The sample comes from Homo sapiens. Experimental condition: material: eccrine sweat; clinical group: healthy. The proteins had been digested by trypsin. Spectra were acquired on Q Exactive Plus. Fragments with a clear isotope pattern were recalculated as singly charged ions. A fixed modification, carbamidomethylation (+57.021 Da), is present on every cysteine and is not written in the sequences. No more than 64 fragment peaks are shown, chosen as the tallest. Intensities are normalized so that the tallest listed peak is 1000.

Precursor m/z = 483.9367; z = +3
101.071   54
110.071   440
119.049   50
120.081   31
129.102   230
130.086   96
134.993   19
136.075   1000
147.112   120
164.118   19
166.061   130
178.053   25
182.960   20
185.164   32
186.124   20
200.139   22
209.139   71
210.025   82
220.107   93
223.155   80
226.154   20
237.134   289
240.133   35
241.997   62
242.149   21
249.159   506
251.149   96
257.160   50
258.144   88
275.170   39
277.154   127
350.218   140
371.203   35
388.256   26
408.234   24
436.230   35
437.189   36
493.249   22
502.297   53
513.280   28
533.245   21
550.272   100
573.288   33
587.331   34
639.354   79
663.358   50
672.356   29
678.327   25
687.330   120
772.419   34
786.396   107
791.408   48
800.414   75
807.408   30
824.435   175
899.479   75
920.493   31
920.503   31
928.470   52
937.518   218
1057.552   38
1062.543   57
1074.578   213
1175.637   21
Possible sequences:
1. YIVHLGQHNLQK [99%]
PTMs: none
Chemical formula: C66H104N20O17
Calculated mass: 1448.7888 Da
Precursor error: -0.4 ppm
Explained intensity: 75%
Bond coverage: 9 of 11
Taxon: Homo sapiens
Measured neutral mass: 1448.788 Da
Residues the ladder does not order: Y1-I2, G6-Q7
Ions assigned: 101.071 (Imm-Q), 110.071 (Imm-H), 129.102 (y1-H2O), 130.086 (y1-NH3), 136.075 (Imm-Y), 147.112 (y1), 209.139 (int VH-CO), 223.155 (int HL-CO), 237.134 (int VH), 242.149 (int LQ), 249.159 (a2), 251.149 (int HL), 257.160 (y2-H2O), 258.144 (y2-NH3), 275.170 (y2), 277.154 (b2), 350.218 (int IVH), 388.256 (y3), 436.230 (int HLGQ), 437.189 (int GQHN), 493.249 (int QHNL), 502.297 (y4), 513.280 (b4), 587.331 (y10²⁺), 639.354 (y5), 807.408 (y7-NH3), 824.435 (y7), 920.493 (y8-NH3), 937.518 (y8), 1057.552 (y9-NH3), 1062.543 (b9), 1074.578 (y9), 1175.637 (b10)